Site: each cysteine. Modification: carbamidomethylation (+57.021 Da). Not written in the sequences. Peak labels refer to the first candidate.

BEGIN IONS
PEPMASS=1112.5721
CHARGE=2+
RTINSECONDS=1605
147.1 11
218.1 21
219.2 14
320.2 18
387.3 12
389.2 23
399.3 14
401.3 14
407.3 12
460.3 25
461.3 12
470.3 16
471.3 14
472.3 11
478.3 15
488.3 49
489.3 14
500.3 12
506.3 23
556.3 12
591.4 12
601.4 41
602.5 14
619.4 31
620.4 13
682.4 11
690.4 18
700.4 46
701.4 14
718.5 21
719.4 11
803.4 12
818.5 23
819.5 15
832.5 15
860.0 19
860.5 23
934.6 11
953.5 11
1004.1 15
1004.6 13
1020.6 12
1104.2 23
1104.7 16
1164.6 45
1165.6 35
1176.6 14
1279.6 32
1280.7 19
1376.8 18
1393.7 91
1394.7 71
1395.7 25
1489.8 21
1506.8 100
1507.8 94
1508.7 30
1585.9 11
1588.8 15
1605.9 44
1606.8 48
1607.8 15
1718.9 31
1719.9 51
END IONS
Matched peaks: 147.1 y1, 218.1 y2, 219.2 b2, 320.2 b3, 389.2 b4-H2O, 407.3 b4, 460.3 y4, 478.3 a5, 488.3 b5-H2O, 489.3 b5-H2O iso1, 506.3 b5, 591.4 a6, 601.4 b6-H2O, 602.5 b6-H2O iso1, 619.4 b6, 620.4 b6 iso1, 690.4 y6, 700.4 b7-H2O, 701.4 b7-H2O iso1, 718.5 b7, 719.4 b7 iso1, 803.4 y15²⁺ or a8, 818.5 y7, 819.5 y7 iso1, 860.0 y16²⁺, 1020.6 y9, 1164.6 y11, 1165.6 y11 iso1, 1279.6 y12, 1280.7 y12 iso1, 1376.8 y13-NH3, 1393.7 y13, 1394.7 y13 iso1, 1489.8 y14-NH3, 1506.8 y14, 1507.8 y14 iso1, 1588.8 y15-NH3, 1605.9 y15, 1606.8 y15 iso1, 1718.9 y16
Suggested sequence: FATSVLVINDGSSDKTEEIAK (prob. 99%)
Mods: none
Chemical formula: C96H158N24O36
Theoretical neutral mass: 2223.1271 Da
Bond coverage: 15 of 20
Protein's organism: Nitrosopumilus maritimus
Observed mass: 2223.130 Da

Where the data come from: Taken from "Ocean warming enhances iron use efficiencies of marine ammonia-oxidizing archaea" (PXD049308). Organism: Nitrosopumilus maritimus SCM1. Digestion protease: trypsin. The instrument in this experiment was Orbitrap Fusion. Fragments were measured at unit resolution, so match them within 0.5 m/z.